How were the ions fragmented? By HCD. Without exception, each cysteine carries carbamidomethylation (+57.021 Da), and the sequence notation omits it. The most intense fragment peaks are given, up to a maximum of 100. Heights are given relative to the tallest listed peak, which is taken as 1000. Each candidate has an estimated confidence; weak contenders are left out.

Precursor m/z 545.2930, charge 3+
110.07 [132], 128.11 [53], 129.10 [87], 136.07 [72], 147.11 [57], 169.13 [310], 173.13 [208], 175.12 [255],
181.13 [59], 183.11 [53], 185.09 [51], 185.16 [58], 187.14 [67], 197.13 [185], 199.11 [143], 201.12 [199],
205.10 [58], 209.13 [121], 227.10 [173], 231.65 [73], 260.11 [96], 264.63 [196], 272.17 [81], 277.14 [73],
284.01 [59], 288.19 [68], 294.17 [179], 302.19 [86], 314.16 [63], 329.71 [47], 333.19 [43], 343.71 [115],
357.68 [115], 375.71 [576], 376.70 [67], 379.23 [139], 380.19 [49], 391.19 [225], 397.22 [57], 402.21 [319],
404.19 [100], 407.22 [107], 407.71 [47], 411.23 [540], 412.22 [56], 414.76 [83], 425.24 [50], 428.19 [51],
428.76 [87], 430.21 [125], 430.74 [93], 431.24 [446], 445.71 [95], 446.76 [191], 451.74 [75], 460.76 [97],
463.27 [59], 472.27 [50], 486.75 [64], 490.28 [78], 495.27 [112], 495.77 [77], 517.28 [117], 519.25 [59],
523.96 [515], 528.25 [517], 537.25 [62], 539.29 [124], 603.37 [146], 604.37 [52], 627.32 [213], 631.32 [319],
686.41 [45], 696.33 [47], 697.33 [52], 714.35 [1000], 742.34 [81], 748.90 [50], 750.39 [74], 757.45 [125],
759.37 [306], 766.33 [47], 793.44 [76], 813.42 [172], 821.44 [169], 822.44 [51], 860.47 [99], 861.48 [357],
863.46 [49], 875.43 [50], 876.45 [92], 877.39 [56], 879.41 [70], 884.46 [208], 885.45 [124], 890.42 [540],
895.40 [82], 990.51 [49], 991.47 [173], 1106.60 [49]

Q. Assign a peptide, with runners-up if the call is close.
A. {"HRPVLM[Oxidation]AVSVHSER": 0.99}

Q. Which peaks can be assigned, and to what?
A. immonium H (110.07), internal PV-CO (169.13), y1 (175.12), internal PV (197.13), y4++ (264.63), b2-NH3 (277.14), b2 (294.17), b5++ (302.19), y6++ (357.68), b6++ (375.71), y3 (391.19), y7++ (407.22), b7++ (411.23), b8++ (460.76), b4-H2O (472.27), b4 (490.28), b9-H2O++ (495.27), b9-NH3++ (495.77), prec-CH4SO+++ (523.96), y4 (528.25), prec-H2O+++ (539.29), b5 (603.37), y5 (627.32), b6-CH4SO (686.41), y6-H2O (696.33), y6-NH3 (697.33), y6 (714.35), y13++ (748.90), b7-CH4SO (757.45), y7 (813.42), b7 (821.44), y8 (884.46), b10 (1106.60)

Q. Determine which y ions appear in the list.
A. y1, y3, y4, y5, y6, y7, y8 and y13.

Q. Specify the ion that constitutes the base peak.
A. At m/z 714.35: y6, corresponding to the last 6 residues (SVHSER), charge 1+.